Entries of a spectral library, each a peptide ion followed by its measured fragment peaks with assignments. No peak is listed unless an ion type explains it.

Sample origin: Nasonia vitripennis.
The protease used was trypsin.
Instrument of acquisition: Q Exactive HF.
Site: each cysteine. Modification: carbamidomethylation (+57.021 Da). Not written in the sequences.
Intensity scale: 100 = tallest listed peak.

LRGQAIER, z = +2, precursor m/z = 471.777
    86.097[100%] (immonium L/I)
    102.055[17%] (immonium E)
    112.087[17%] (immonium R-17)
    158.092[13%] (y1-17)
    175.118[100%] (y1)
    253.165[26%] (b2-17)
    270.188[16%] (b2)
    304.160[28%] (y2)
    415.232[16%] (y7^2+)
    463.264[29%] (parent-17^2+)
    639.398[16%] (b6)
    673.362[34%] (y6)
    768.433[21%] (b7)
Assignment confidence: secure

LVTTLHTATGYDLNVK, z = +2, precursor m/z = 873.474
    129.102[54%] (y1-18)
    130.086[17%] (y1-17)
    147.113[37%] (y1)
    185.165[33%] (a2)
    213.159[41%] (b2)
    246.181[26%] (y2)
    314.207[15%] (b3)
    360.224[27%] (y3)
    397.244[43%] (b4-18)
    415.253[14%] (b4)
    473.306[42%] (y4)
    510.331[16%] (b5-18)
    600.805[24%] (y11-18^2+)
    609.808[33%] (y11^2+)
    665.398[34%] (b6)
    766.448[22%] (b7)
    767.399[35%] (y14^2+)
    808.420[28%] (y7)
    864.470[51%] (parent-18^2+)
    909.469[33%] (y8)
    980.502[45%] (y9)
    1081.550[90%] (y10)
    1200.600[20%] (y11-18)
    1218.610[100%] (y11)
    1273.641[46%] (b12)
    1500.779[22%] (b14)
Assignment confidence: secure